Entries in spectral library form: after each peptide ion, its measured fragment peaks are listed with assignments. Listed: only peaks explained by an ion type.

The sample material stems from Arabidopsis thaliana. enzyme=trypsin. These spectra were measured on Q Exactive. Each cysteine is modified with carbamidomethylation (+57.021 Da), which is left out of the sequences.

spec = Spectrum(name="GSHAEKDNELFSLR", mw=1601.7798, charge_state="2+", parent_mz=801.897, peak_mz=np.array([120.081, 175.119, 209.103, 215.139, 225.097, 243.132, 264.108, 282.119, 325.159, 353.156, 375.234, 482.196, 522.302, 635.386, 878.475, 993.501, 1121.594, 1250.637, 1321.659]), y=np.array([188, 528, 223, 169, 70, 205, 396, 999, 117, 466, 121, 175, 108, 198, 575, 628, 613, 651, 731]), label=["imm(F)", "y1", "internal HA", "internal EL-CO", "internal SH", "internal EL", "b3-H2O", "b3", "a4", "b4", "y3", "b5", "y4", "y5", "y7", "y8", "y9", "y10", "y11"])
Match confidence: very high

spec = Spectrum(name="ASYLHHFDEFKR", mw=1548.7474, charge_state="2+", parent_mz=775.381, peak_mz=np.array([110.072, 120.081, 136.076, 158.092, 159.076, 175.119, 275.125, 304.129, 322.140, 450.282, 489.741, 544.291, 558.273, 572.281, 579.325, 694.356, 841.418, 961.451, 978.477, 1115.545]), y=np.array([891, 375, 964, 68, 187, 789, 73, 405, 120, 35, 162, 117, 129, 66, 368, 112, 547, 66, 999, 354]), label=["imm(H)", "imm(F)", "imm(Y)", "y1-NH3", "b2", "y1", "internal HH", "b3-H2O", "b3", "y3", "y7++", "a5", "y8++", "b5", "y4", "y5", "y6", "y7-NH3", "y7", "y8"])
Match confidence: very high

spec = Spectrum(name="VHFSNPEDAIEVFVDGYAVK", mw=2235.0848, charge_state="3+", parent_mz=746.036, peak_mz=np.array([215.138, 227.102, 237.134, 243.133, 246.181, 292.129, 317.219, 336.118, 342.130, 384.202, 463.704, 499.225, 537.305, 567.270, 585.277, 652.329, 751.398, 898.474, 926.398, 979.437, 997.426, 1110.526, 1111.530, 1126.582, 1239.559]), y=np.array([26, 115, 408, 80, 211, 188, 242, 82, 506, 434, 281, 25, 469, 358, 999, 566, 594, 591, 473, 127, 863, 82, 111, 372, 272]), label=["internal IE-CO", "internal PE", "b2", "internal IE", "y2", "internal GYA", "y3", "internal DGY", "internal PED", "b3", "b8++", "b9++", "y5", "b5-H2O", "b5", "y6", "y7", "y8", "b8", "b9-H2O", "b9", "b10", "b10 isotope", "y10", "b11"])
Match confidence: very high